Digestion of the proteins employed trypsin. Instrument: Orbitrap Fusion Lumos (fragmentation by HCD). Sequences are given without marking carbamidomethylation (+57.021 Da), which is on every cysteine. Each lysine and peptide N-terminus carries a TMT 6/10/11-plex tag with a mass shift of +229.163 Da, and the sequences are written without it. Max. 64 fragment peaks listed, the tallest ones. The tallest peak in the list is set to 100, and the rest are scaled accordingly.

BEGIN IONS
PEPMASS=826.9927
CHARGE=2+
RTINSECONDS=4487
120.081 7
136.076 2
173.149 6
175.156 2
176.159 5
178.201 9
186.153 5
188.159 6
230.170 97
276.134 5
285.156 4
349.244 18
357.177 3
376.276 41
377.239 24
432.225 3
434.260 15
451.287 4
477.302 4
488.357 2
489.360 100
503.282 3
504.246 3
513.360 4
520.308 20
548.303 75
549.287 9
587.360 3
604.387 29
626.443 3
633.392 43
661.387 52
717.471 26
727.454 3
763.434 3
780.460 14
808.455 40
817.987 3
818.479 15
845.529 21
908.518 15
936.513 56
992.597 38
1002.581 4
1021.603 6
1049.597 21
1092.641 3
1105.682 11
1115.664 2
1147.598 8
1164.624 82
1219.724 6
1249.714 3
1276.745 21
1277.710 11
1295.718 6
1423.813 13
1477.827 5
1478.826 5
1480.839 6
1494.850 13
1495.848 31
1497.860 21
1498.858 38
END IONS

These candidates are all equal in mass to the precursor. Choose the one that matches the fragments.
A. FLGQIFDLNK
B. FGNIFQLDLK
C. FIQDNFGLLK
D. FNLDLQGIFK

B fits best.

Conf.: 0.99
Ion assignments:
ion	m/z
immonium F	120.081
intact tag	230.170
FQ internal	276.134
GNI internal	285.156
a1	349.244
QLD internal	357.177
y1	376.276
b1	377.239
GNIF internal	432.225
b2	434.260
y2	489.360
FQLD internal	504.246
a3	520.308
b3	548.303
y3-NH3	587.360
y3	604.387
a4	633.392
b4	661.387
y4	717.471
a5	780.460
b5	808.455
parent-H2O++	817.987
parent-NH3++	818.479
y5	845.529
a6	908.518
b6	936.513
y6	992.597
a7	1021.603
b7	1049.597
y7	1105.682
b8-NH3	1147.598
b8	1164.624
y8	1219.724
a9	1249.714
y9	1276.745
b9	1277.710